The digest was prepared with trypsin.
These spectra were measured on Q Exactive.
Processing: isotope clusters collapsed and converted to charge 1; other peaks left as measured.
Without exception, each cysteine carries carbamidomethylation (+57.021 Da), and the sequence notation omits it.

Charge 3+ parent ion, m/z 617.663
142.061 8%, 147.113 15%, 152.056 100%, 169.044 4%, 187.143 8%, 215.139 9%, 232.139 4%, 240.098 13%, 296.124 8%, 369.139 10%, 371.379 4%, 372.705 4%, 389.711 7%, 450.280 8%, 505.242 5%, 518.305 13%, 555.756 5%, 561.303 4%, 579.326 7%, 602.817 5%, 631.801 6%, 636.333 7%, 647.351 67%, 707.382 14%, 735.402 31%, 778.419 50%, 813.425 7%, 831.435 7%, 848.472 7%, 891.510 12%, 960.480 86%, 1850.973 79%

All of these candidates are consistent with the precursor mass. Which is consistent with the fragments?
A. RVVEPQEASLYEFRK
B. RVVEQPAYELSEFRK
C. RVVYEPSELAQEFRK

C
Matched b and y fragment ions: 3 for A, 3 for B and 13 for C.

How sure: 99%
Annotated peaks:
  147.113 y1
  372.705 b6²⁺
  389.711 y6²⁺
  450.280 y3
  518.305 b4
  579.326 y4
  602.817 y10²⁺
  647.351 b5
  707.382 y5
  778.419 y6
  813.425 b7-H2O
  831.435 b7
  891.510 y7
  960.480 b8
  1850.973 p